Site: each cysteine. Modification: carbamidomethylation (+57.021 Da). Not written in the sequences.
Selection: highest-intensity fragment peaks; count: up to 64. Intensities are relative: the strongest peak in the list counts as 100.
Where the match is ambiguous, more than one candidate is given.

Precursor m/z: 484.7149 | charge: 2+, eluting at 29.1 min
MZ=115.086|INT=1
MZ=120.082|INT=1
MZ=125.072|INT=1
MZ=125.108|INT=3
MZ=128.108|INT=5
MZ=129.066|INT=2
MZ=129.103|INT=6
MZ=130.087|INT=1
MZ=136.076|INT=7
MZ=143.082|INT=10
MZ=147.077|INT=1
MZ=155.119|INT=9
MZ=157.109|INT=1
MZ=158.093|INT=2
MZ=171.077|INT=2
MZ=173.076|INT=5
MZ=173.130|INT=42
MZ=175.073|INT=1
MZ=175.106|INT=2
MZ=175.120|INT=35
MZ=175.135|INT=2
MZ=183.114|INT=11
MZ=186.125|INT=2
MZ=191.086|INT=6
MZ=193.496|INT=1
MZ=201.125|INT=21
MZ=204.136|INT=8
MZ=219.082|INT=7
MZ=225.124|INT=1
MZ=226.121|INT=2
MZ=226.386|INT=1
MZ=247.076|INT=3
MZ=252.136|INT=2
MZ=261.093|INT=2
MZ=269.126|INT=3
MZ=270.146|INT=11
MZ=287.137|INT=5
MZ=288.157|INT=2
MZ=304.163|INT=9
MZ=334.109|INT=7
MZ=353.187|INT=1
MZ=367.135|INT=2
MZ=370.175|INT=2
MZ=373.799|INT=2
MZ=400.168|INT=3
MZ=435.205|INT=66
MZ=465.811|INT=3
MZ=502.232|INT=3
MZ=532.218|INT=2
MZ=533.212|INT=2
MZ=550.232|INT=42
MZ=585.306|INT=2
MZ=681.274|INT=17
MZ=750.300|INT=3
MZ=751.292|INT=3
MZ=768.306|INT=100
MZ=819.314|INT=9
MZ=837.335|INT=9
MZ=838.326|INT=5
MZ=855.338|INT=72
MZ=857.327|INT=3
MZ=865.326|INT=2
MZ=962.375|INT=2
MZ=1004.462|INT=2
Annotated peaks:
768.306,y6
855.338,y7
435.205,y3
173.130,a2
550.232,y4
175.120,y1
201.125,b2
681.274,y5
183.114,b2-H2O
270.146,b3-H2O
837.335,y7-H2O
304.163,y2
219.082,internal SM
334.109,internal SMD
191.086,internal SM-CO
287.137,y2-NH3
750.300,y6-H2O
247.076,internal MD
158.093,y1-NH3
532.218,y4-H2O
261.093,internal ME
288.157,b3
175.073,internal SS
147.077,internal SS-CO
157.109,y1-H2O
Proposed peptides:
* ISSMDMER	0.99
Modified residues: none; Chemical formula: C37H65N11O15S2; Theoretical neutral mass: 967.4103 Da; Precursor mass error: +5.1 ppm; Bonds covered: 7 of 7; Source protein: Frizzled-10 (FZD10, Q9ULW2); Location: 21-28; Taxon: Homo sapiens; Order taken from the database: none

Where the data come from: The sample was taken from Homo sapiens. Fragmentation was carried out by HCD.